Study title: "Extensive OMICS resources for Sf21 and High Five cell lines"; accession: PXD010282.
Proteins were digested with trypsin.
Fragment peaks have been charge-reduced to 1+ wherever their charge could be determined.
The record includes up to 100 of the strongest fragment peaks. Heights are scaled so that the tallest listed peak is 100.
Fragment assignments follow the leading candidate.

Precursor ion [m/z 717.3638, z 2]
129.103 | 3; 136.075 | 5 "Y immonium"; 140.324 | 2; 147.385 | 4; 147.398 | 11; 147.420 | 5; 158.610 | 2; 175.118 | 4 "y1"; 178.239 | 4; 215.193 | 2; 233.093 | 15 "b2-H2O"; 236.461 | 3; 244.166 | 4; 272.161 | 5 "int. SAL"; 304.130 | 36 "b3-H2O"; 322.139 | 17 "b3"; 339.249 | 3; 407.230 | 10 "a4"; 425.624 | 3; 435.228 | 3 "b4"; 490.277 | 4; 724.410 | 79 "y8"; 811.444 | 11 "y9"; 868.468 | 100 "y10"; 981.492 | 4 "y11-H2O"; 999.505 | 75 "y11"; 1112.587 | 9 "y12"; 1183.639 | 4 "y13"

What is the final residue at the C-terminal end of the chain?
Arginine, R.

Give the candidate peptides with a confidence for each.
  YSALMGSPGPGGLAR 99%